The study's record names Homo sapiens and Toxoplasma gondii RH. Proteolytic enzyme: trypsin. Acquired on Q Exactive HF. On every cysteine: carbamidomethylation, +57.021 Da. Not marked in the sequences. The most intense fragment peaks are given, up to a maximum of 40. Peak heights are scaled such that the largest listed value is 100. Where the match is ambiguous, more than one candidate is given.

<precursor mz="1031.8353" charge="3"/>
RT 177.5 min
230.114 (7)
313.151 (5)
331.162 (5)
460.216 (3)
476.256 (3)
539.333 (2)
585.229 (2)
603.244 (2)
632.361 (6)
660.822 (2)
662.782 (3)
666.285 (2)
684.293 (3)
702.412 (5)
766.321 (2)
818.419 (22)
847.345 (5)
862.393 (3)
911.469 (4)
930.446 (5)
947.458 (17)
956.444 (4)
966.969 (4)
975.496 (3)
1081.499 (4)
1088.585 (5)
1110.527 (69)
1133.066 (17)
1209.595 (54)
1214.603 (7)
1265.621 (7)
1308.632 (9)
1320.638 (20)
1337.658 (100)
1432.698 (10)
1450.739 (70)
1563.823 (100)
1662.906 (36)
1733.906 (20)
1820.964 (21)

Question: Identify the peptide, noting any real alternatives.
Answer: TQTFSTYSDNQSAVLIQVYEGERPMTK, 99%

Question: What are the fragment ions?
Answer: 476.256 -> y4, 632.361 -> y5, 818.419 -> y7, 947.458 -> y8, 1110.527 -> y9, 1209.595 -> y10, 1337.658 -> y11, 1450.739 -> y12, 1563.823 -> y13, 1662.906 -> y14, 1820.964 -> y16, 1133.066 -> y20^2+, 1214.603 -> y21^2+, 1308.632 -> y23^2+, 1432.698 -> y25^2+, 230.114 -> b2, 331.162 -> b3, 930.446 -> y8-NH3, 1320.638 -> y11-NH3, 660.822 -> y11-NH3^2+, 313.151 -> b3-H2O, 460.216 -> b4-H2O

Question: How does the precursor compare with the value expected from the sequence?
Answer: The error is +2.6 ppm, given a calculated m/z of 1031.8326.

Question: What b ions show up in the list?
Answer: b2 and b3.